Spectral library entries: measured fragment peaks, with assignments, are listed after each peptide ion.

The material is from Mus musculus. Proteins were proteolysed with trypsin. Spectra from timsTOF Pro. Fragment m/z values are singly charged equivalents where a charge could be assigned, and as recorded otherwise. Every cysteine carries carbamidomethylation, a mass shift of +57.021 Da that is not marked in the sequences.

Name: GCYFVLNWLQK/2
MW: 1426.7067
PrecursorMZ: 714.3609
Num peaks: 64
201.03 3
218.06 7 b2
257.16 6
275.17 6 y2
283.14 5
290.11 13
320.10 3
381.12 26 b3
388.25 7 y3
410.20 5
414.21 10 int LNW
437.18 4
481.26 4
485.26 5
500.20 16 a4
527.82 5
528.19 16 b4
528.30 3
547.25 4
558.35 3
574.33 20 y4
599.26 8
599.32 4
627.36 3
632.36 4
643.32 4
655.35 4
671.36 4
688.38 51 y5
706.35 7
710.38 3
712.35 5
747.58 3
766.41 3
773.43 4
784.43 3 y6-NH3
797.39 5
801.46 100 y6
808.42 4
837.36 3 b7-NH3
854.40 4
900.53 63 y7
927.41 3
953.52 4
1047.60 50 y8
1054.62 6
1067.56 3
1074.50 3
1093.50 3
1100.61 3
1166.63 4
1210.66 29 y9
1314.68 3
1319.69 5
1326.71 5
1343.75 13
1401.75 4
1409.76 6
1426.79 79
1429.73 24
1431.70 10
1592.97 3
1654.68 3
1904.07 3
Probability: 99%

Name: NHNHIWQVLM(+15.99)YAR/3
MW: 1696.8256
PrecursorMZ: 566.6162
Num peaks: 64
252.11 14 b2
273.13 5
294.65 7
303.17 7
349.12 5 b3-NH3
366.15 12 b3
409.22 29 y3
443.21 6
451.72 10
458.19 9
475.21 18 a4
486.18 10 b4-NH3
492.26 51 y4-CH4SO
498.23 5
502.25 10 int HNHI
503.21 89 b4
507.27 6
511.27 5
556.25 57 y4
571.27 6
588.30 28 a5
599.27 9 b5-NH3
605.34 84 y5-CH4SO
615.31 10
616.29 82 b5
645.31 7 b10²⁺
649.98 5
669.34 90 y5
679.33 10
704.41 58 y6-CH4SO
768.41 70 y6
774.38 8 a6
785.35 9 b6-NH3
801.37 6
802.37 67 b6
815.44 11
832.46 34 y7-CH4SO
878.44 5
880.44 6
896.38 9
896.46 55 y7
913.41 35 b7-NH3
930.43 100 b7
1001.50 10 a8
1011.47 8
1018.54 12 y8-CH4SO
1029.49 25 b8
1048.50 12
1065.51 15 y8-NH3
1082.54 15 y8
1181.59 5
1187.57 6
1199.52 5
1290.61 10
1354.65 10
1446.73 7 y11
1458.81 5
1616.80 12
1633.83 7
1663.78 7
1680.81 26
1698.83 33
1890.90 5
2353.02 7
Probability: 99%

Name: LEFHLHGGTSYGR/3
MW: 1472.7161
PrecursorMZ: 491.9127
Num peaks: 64
223.15 7
233.09 14
251.15 15
268.11 23
317.12 13
339.09 17
341.70 21
348.14 27
358.15 9
360.16 12
398.22 19 int FHL
404.54 33
408.16 15
408.69 29 y8-H2O²⁺
413.68 19
425.02 17
448.22 18
453.75 16
475.26 15
482.23 19 y4
485.20 17
512.29 18
527.26 37 b4
533.28 18
535.27 30 int FHLH
539.26 17
543.26 27
555.36 26
571.34 15
583.28 23 y5
589.82 12
592.23 12
593.32 16
610.29 12
621.30 11
640.30 27 y6
652.41 11
653.41 22
671.82 42 y12-H2O²⁺
681.81 12
697.32 44 y7
712.39 13
722.33 11
729.37 12
731.40 21
735.36 11
748.40 19
758.37 7
770.36 10
798.36 8
802.33 6
806.26 14
817.38 13
819.39 7
822.39 6
834.38 66 y8
837.54 9
856.31 14
865.44 6
921.19 9
947.47 70 y9
966.44 10
1231.60 67 y11
1360.64 100 y12
Probability: 99%